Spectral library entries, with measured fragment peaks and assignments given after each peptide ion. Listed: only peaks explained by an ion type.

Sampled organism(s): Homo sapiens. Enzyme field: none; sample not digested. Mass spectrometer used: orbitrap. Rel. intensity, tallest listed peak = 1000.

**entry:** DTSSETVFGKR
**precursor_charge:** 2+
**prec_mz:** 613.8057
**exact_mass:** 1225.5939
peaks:
mz=102.056 int=43 E immonium
mz=120.082 int=63 F immonium
mz=175.120 int=233 y1+
mz=183.113 int=47 internal TV-H2O
mz=189.087 int=344 a2+
mz=199.072 int=181 b2-H2O+
mz=201.124 int=40 internal TV
mz=217.083 int=224 b2+
mz=286.104 int=256 b3-H2O+
mz=360.236 int=132 y3+
mz=373.137 int=65 b4-H2O+
mz=502.180 int=29 b5-H2O+
mz=507.305 int=363 y4+
mz=556.288 int=107 y10++
mz=603.232 int=25 b6-H2O+
mz=606.374 int=255 y5+
mz=707.422 int=576 y6+
mz=836.469 int=338 y7+
mz=923.493 int=693 y8+
mz=992.519 int=91 y9-H2O+
mz=1010.529 int=1000 y9+
mz=1226.604 int=964 prec+
//
How sure: secure